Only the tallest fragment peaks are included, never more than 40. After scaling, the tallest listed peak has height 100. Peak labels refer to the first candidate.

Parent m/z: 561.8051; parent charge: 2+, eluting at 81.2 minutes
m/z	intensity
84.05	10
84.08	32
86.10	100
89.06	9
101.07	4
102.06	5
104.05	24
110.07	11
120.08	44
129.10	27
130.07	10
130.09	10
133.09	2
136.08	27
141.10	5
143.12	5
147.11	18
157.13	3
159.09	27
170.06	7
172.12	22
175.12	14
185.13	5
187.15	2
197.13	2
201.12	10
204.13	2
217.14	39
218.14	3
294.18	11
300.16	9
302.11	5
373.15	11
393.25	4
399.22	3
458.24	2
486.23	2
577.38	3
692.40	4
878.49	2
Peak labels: 84.08: Imm-K-NH3; 86.10: Imm-L/I; 104.05: Imm-M; 120.08: Imm-F; 129.10: y1-H2O; 130.09: y1-NH3; 147.11: y1; 157.13: internal AL-CO; 159.09: Imm-W; 185.13: internal AL; 217.14: a2; 294.18: y2; 300.16: internal DAL; 302.11: internal WD; 373.15: internal WDA; 393.25: y3; 399.22: internal DALV; 486.23: internal LWDA; 577.38: y5; 692.40: y6; 878.49: y7
Ranking:
1) MLWDALVFK, probability 99%
Mods: none
Calculated monoisotopic mass: 1121.5943 Da
Precursor mass error: +1.2 ppm
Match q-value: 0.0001
Residues whose order the peaks leave open: M1-L2, A5-L6

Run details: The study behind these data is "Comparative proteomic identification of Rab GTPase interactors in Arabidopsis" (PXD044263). The analysed material came from Arabidopsis thaliana. Sample conditions: strain: Col-0; material: roots; treatment: naphthyl acetic acid; dose: 5 µM; time: 3 days after treatment (17 days growth); medium: 0.3x Murashige and Skoog, 1% sucrose, liquid; extract: anti-GFP co-immunoprecipitation of crosslinked microsomes. Digested with trypsin. Which instrument? Q Exactive.